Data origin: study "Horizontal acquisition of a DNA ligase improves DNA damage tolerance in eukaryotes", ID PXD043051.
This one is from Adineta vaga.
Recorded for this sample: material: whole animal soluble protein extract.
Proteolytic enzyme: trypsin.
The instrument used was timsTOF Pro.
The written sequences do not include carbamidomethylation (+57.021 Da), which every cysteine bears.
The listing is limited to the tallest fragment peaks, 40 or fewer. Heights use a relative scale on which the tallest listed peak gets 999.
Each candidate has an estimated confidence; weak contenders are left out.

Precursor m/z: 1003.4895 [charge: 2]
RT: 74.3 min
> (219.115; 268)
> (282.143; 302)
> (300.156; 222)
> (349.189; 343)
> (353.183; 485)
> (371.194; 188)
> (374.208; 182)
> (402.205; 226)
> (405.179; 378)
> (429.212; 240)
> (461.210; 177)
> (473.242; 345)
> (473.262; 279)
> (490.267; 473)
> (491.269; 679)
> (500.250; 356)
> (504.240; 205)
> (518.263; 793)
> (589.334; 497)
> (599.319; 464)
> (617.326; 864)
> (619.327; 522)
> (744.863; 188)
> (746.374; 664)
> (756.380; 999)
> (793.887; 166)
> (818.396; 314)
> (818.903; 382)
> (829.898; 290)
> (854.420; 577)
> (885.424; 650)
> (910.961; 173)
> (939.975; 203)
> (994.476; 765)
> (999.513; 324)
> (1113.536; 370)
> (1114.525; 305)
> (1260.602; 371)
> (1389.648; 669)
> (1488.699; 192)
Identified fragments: 219.12 -> AF internal, 282.14 -> b3-H2O, 300.16 -> b3, 349.19 -> y3, 353.18 -> b4-H2O, 371.19 -> b4, 490.27 -> a5, 491.27 -> y5, 500.25 -> b5-H2O, 518.26 -> b5, 589.33 -> a6, 599.32 -> b6-H2O, 617.33 -> b6, 619.33 -> y6, 744.86 -> y13++, 746.37 -> b7, 756.38 -> y7, 793.89 -> b14++, 818.40 -> y14++, 818.90 -> y14++ 13C, 885.42 -> y8, 994.48 -> parent-H2O++, 1113.54 -> y10, 1260.60 -> y11, 1389.65 -> y12, 1488.70 -> y13
Putative peptide: EGIAFVEFDLEHQAAMAK
Certainty: 0.99
Competing matches: nothing close
Modified residues: none; Cleavages seen: 12 of 17; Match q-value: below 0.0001; Stretches of unproven order: E1-I3, D9-L10, M16-K18